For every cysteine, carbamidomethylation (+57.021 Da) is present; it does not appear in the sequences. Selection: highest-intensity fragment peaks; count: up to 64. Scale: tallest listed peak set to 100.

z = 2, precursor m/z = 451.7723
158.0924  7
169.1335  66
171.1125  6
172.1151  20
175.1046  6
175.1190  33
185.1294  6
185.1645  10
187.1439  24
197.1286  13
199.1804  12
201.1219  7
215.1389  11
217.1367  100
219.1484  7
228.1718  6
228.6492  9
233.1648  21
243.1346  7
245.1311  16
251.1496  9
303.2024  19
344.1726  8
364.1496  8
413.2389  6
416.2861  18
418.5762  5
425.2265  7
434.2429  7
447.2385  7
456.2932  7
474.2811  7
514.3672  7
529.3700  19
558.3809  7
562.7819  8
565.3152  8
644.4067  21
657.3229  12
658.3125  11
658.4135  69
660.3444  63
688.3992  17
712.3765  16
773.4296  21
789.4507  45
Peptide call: LMELLGVK (near certain, 99%)
Modifications: none | Formula: C41H75N9O11S | Theoretical neutral mass: 901.5307 Da | Cleavages seen: 5 of 7 | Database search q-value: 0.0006 | Neutral mass: 901.530 Da
Annotation:
158.0924  7 [unassigned]
169.1335  66 [unassigned]
171.1125  6 [unassigned]
172.1151  20 [unassigned]
175.1046  6 [unassigned]
175.1190  33 [unassigned]
185.1294  6 [unassigned]
185.1645  10 [unassigned]
187.1439  24 [unassigned]
197.1286  13 [unassigned]
199.1804  12 [unassigned]
201.1219  7 [unassigned]
215.1389  11 [unassigned]
217.1367  100 [a2]
219.1484  7 [unassigned]
228.1718  6 [y2-H2O]
228.6492  9 [unassigned]
233.1648  21 [unassigned]
243.1346  7 [unassigned]
245.1311  16 [b2]
251.1496  9 [unassigned]
303.2024  19 [y3]
344.1726  8 [unassigned]
364.1496  8 [unassigned]
413.2389  6 [internal-ELLG]
416.2861  18 [y4]
418.5762  5 [unassigned]
425.2265  7 [unassigned]
434.2429  7 [unassigned]
447.2385  7 [unassigned]
456.2932  7 [unassigned]
474.2811  7 [unassigned]
514.3672  7 [unassigned]
529.3700  19 [y5]
558.3809  7 [unassigned]
562.7819  8 [unassigned]
565.3152  8 [unassigned]
644.4067  21 [unassigned]
657.3229  12 [unassigned]
658.3125  11 [unassigned]
658.4135  69 [y6]
660.3444  63 [unassigned]
688.3992  17 [unassigned]
712.3765  16 [unassigned]
773.4296  21 [unassigned]
789.4507  45 [y7]

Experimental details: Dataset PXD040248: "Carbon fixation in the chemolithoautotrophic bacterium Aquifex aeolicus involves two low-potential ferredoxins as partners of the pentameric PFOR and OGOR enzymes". Origin (species): Aquifex aeolicus. Digestion protease: trypsin. Acquired on Q Exactive with HCD.